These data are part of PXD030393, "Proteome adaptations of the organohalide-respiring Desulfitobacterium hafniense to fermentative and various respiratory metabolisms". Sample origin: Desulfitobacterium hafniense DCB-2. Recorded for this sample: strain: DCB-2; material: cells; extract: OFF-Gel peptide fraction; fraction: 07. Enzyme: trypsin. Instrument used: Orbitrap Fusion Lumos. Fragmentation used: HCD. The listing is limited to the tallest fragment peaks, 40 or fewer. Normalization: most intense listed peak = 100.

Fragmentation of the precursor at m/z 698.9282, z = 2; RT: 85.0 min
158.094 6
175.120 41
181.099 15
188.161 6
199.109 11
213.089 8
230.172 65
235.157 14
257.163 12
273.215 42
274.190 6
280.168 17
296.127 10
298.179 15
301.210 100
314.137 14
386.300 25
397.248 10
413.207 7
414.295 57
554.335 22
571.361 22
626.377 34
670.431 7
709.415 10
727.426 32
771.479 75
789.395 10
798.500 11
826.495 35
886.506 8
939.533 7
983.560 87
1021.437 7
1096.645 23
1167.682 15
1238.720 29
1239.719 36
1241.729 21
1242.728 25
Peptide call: (+229.16)-ALPDTVPTVVR (confidence 99%)
Molecular formula: C60[13C]4H110N15[15N]O18; Calculated monoisotopic mass: 1395.8289 Da; Precursor mass error: +9.3 ppm; Share of listed intensity explained: 83%; Protein: Trk system potassium uptake protein TrkA (Dhaf_2907, B8FYK7); Protein positions: 431-441; Measured neutral mass: 1395.842 Da; Order not shown by the fragments: P7-V9
Annotated peaks: 158.094 y1-NH3+, 175.120 y1+, 181.099 int PT-H2O, 199.109 int PT, 213.089 int PD, 230.172 tag ion, 257.163 y2-NH3+, 273.215 a1+, 274.190 y2+, 280.168 int TVP-H2O, 296.127 int PDT-H2O, 298.179 int TVP, 301.210 b1+, 314.137 int PDT, 386.300 a2+, 397.248 int VPTV, 413.207 int PDTV, 414.295 b2+, 554.335 y5-NH3+, 571.361 y5+, 626.377 b4+, 670.431 y6+, 709.415 b5-H2O+, 727.426 b5+, 771.479 y7+, 798.500 a6+, 826.495 b6+, 886.506 y8+, 983.560 y9+, 1096.645 y10+